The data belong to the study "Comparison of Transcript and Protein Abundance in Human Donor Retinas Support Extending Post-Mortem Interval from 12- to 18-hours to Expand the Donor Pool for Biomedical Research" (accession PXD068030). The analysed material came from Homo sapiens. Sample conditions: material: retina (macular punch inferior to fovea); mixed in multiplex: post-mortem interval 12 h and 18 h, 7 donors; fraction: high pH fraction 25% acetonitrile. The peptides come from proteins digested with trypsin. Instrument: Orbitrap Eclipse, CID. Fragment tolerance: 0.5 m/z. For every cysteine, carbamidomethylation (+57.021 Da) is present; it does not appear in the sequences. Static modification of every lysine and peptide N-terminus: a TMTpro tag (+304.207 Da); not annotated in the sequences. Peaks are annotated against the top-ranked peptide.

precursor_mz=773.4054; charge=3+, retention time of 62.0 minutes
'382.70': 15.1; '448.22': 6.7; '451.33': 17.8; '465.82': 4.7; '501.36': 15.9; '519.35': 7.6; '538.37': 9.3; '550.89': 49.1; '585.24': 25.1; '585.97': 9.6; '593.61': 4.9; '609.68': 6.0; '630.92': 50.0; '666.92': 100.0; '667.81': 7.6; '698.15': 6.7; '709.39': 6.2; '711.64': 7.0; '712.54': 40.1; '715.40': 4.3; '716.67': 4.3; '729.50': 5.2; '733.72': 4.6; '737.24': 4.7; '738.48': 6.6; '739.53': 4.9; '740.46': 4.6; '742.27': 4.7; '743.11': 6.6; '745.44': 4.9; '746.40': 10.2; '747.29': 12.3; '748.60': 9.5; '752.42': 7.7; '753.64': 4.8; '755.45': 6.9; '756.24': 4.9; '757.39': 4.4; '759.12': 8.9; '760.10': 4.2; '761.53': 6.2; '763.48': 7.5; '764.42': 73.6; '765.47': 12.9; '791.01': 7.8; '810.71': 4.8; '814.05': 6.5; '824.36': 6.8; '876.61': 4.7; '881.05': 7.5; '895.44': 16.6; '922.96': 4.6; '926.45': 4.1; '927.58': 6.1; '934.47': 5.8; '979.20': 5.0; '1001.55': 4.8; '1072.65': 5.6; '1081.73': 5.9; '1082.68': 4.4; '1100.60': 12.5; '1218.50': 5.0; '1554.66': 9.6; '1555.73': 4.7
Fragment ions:
451.33  y1 +K
538.37  y2 +S
764.42  y4 +PE
382.70  y4(2+)
895.44  y5 +M
448.22  y5(2+)
1218.50  y7 +CY
609.68  y7(2+)
759.12  y10(2+) +EAV
519.35  b2 +TI
1001.55  b7
1100.60  b8 +V
550.89  b8(2+)
630.92  b9(2+) +C
712.54  b10(2+) +Y
1554.66  b11 +M
934.47  b14(2+) +PES
746.40  y4-H2O
501.36  b7(2+) or b2-H2O
765.47  y4 13C
1555.73  b11 13C
Matches:
#1 TIPANEAVCYMPESK	99%
Error: +0.0 ppm
Cleavages seen: 9 of 14
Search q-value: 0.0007
Source protein: Isoleucine--tRNA ligase, mitochondrial (IARS2, Q9NSE4)
Protein positions: 303-317
Organism: Homo sapiens